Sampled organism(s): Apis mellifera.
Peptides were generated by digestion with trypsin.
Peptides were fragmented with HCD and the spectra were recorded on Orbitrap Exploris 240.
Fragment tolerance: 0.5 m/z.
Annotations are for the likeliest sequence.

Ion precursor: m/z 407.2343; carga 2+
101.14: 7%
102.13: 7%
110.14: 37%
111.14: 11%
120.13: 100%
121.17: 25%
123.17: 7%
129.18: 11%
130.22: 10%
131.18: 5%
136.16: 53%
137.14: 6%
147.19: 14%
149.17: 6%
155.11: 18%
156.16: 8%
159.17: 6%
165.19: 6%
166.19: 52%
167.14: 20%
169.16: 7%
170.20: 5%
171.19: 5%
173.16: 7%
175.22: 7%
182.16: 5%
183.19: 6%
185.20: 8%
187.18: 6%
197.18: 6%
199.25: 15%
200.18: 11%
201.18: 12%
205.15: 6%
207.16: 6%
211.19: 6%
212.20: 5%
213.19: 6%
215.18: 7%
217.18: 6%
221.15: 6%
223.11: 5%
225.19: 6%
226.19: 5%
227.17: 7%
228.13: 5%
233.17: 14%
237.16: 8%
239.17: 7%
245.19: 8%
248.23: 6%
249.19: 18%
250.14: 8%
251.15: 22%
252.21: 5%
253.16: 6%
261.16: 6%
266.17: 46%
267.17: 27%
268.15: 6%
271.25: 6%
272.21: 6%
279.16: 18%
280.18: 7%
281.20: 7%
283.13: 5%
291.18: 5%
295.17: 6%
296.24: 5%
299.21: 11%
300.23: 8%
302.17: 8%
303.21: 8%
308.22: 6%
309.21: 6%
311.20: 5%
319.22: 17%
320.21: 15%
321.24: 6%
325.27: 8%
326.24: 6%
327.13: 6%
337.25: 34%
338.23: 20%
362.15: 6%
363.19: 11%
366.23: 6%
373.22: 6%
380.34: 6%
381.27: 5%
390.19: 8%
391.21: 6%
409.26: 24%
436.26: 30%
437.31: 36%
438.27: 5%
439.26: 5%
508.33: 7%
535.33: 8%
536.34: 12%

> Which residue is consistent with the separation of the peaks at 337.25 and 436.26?
Subtraction gives 99.01, which matches the residue mass of valine (V) (99.07).

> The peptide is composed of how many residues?
Number of residues: 7.

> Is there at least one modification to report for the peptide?
No, none.

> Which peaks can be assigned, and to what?
m/z 120.13: Imm-F
m/z 166.19: y1
m/z 249.19: b2-NH3
m/z 266.17: b2
m/z 279.16: y2
m/z 319.22: b3-H2O
m/z 337.25: b3
m/z 436.26: b4
m/z 535.33: b5

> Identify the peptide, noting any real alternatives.
HQAVVLF (highly likely, 95%)

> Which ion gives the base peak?
The ion at m/z 120.13 is Imm-F, corresponding to the immonium ion of phenylalanine.